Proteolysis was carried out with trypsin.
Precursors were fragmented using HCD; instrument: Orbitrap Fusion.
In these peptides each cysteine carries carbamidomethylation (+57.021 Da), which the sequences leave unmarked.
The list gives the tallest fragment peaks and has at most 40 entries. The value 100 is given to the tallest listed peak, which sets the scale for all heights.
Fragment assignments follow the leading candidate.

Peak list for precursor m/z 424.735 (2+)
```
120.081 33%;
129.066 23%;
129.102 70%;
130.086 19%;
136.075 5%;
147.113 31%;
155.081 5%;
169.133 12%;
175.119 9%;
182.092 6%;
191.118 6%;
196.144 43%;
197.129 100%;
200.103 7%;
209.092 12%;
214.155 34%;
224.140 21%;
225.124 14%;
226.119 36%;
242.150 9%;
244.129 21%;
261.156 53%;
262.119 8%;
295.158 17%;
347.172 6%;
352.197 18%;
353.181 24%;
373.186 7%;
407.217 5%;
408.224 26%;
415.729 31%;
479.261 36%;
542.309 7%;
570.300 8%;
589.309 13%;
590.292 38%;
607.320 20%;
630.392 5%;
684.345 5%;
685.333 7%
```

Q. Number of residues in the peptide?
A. Peptide length = 7 residues.

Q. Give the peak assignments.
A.
m/z 147.11: y1 +K
m/z 261.16: y2 +N
m/z 408.22: y3 +F
m/z 479.26: y4 +A
m/z 607.32: y5 +Q
m/z 242.15: b2 +QI
m/z 129.10: y1-18
m/z 130.09: y1-17
m/z 244.13: y2-17
m/z 590.29: y5-17
m/z 224.14: b2-18
m/z 225.12: b2-17
m/z 352.20: b3-18
m/z 353.18: b3-17
m/z 570.30: b5-18
m/z 684.35: b6-18
m/z 685.33: b6-17
m/z 214.16: a2
m/z 415.73: prec-18^2
m/z 200.10: internal QA
m/z 262.12: internal FN
m/z 347.17: internal QAF
m/z 120.08: Imm-F

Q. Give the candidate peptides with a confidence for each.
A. QIQAFNK - secure

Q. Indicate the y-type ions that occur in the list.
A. y1, y2, y3, y4 and y5.

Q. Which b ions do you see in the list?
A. b2.

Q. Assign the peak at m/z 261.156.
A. The ion y2 gives the peak at m/z 261.156; it corresponds to the last 2 residues (NK), charge 1+.